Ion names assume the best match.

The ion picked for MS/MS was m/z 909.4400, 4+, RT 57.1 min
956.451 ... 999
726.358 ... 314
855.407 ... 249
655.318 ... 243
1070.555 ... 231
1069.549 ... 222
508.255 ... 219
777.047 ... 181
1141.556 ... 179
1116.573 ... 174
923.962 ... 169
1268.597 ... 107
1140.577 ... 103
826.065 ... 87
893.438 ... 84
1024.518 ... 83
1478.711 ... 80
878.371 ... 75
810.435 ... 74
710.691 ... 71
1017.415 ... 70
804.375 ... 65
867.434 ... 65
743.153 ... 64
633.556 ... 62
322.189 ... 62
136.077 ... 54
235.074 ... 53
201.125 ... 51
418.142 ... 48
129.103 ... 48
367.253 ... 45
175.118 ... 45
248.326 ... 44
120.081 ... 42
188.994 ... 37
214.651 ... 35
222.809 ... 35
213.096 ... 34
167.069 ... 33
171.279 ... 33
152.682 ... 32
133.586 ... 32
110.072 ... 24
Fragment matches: 175.118 [y1], 322.189 [y2], 508.255 [y4], 655.318 [y5], 726.358 [y6], 855.407 [y7], 956.451 [y8], 1069.549 [y9], 1140.577 [y10], 235.074 [int. SM[Oxidation]], 110.072 [imm. H], 120.081 [imm. F], 1070.555 [y9 M+1]
Putative IDs:
1. MVFHITTGSQEFDKLLGGGIESM[Oxidation]AITEAFGEFR (confidence 0.50)
2. M[Oxidation]VFHITTGSQEFDKLLGGGIESMAITEAFGEFR (confidence 0.40)
From protein: Meiotic recombination protein DMC1/LIM15 homolog (DMC1, Q14565); Location: 97-129; Organism: Homo sapiens; Measured neutral mass: 3633.731 Da

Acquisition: Sample: Homo sapiens. The digesting enzyme was trypsin. How were the ions fragmented? By HCD.